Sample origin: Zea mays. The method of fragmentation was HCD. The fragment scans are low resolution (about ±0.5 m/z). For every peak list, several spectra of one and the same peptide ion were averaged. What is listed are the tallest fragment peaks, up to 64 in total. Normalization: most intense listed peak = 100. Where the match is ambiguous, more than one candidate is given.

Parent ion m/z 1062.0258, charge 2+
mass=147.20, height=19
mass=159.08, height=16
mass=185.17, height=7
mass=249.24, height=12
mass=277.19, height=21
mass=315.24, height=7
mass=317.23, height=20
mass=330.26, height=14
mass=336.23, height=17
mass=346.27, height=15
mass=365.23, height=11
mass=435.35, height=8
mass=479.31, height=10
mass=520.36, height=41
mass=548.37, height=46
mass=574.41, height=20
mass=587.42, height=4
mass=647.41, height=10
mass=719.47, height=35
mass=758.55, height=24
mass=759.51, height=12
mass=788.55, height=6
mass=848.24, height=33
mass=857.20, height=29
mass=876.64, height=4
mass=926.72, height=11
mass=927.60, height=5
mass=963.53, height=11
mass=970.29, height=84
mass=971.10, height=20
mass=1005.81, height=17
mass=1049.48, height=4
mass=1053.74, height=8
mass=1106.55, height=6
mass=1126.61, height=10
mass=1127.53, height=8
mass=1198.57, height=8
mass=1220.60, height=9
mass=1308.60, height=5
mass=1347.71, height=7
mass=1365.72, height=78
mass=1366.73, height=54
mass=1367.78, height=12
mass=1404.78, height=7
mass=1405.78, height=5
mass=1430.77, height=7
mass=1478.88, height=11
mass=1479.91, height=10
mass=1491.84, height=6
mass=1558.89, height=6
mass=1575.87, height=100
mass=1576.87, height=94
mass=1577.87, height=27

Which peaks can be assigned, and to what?
* 147.20 = y1
* 159.08 = immonium W
* 185.17 = b2
* 317.23 = y3
* 520.36 = a5
* 548.37 = b5
* 719.47 = y6
* 758.55 = b7
* 759.51 = b7 iso1
* 788.55 = y14 2+
* 848.24 = y15-H2O 2+
* 857.20 = y15 2+
* 926.72 = b9
* 927.60 = b9 iso1
* 963.53 = y8
* 970.29 = y17 2+
* 1005.81 = y18 2+
* 1126.61 = y9
* 1127.53 = y9 iso1
* 1347.71 = y12-H2O
* 1365.72 = y12
* 1366.73 = y12 iso1
* 1404.78 = b13
* 1405.78 = b13 iso1
* 1478.88 = y13
* 1479.91 = y13 iso1
* 1491.84 = b14
* 1558.89 = y14-NH3
* 1575.87 = y14
* 1576.87 = y14 iso1

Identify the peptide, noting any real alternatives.
1. LAPEHPLPAAYEDSWEGLK: near certain

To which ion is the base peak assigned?
The ion y14 accounts for m/z 1575.87: the last 14 residues (PLPAAYEDSWEGLK), charge 1+.

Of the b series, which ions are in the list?
b2, b5, b7, b9, b13 and b14.

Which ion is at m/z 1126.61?
That peak, m/z 1126.61, is y9: the last 9 residues (YEDSWEGLK), charge 1+.

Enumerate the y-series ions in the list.
y1, y3, y6, y8, y9, y12, y13, y14, y15, y17 and y18.